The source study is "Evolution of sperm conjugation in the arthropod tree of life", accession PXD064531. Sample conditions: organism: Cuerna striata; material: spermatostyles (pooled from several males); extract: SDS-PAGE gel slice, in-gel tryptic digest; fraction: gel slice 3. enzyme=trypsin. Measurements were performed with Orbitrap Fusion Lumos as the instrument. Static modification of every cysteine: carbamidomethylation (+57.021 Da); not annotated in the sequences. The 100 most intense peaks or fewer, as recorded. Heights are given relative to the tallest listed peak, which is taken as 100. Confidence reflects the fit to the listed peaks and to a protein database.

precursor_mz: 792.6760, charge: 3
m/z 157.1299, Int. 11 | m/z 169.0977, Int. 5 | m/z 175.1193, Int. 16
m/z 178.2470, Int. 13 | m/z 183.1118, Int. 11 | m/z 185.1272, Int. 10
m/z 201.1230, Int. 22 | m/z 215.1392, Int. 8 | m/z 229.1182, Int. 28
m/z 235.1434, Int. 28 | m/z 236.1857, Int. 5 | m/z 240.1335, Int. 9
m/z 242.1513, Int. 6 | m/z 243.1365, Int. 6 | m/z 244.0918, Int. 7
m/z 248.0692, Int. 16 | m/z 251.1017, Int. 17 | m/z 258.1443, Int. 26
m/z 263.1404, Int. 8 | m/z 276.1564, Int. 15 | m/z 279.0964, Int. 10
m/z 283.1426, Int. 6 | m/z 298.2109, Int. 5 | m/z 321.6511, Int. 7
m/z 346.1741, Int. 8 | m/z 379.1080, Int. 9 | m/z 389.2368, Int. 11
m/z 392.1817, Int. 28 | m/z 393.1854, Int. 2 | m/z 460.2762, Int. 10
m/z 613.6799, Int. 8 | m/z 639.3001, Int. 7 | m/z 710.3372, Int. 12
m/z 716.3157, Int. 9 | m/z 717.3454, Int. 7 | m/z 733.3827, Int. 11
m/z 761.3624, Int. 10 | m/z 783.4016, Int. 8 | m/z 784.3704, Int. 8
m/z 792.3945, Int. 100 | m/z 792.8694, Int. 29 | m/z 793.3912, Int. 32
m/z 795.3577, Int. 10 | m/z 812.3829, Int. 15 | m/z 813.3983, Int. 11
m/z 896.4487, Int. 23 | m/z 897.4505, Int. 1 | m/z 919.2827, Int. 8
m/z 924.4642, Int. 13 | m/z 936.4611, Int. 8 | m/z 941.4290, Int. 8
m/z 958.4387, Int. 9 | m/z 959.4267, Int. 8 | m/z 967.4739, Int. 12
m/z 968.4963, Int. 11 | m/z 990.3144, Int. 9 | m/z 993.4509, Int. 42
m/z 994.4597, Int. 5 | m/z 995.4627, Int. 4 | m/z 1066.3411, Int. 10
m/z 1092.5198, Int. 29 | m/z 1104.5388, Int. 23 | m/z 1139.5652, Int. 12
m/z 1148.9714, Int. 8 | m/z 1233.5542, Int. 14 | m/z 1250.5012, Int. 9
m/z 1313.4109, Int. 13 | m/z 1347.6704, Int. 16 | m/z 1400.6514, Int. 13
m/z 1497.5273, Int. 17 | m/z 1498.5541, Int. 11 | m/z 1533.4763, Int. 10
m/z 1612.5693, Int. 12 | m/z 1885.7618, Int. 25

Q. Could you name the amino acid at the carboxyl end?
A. K (lysine).

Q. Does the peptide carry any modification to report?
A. No, nothing to report.

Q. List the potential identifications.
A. LDYVSCMCNEHAYCLALEK
Match confidence: 0.99

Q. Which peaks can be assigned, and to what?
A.
b2	229.1182
b3	392.1817
y2-18	258.1443
y15	1885.7618
y7	896.4487
y9	1104.5388
a2	201.1230
y2	276.1564
y8	967.4739
y6	733.3827
y3	389.2368
y4	460.2762
int(SCM)	379.1080
int(LAL)	298.2109
b3+i	393.1854
y7+i	897.4505

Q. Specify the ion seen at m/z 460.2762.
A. The peak at m/z 460.2762 is y4: the last 4 residues (ALEK), charge 1+.

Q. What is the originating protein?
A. Complex I-49kD (g.26513, A0A1B6EN86, Cuerna arida), residues 53 to 71.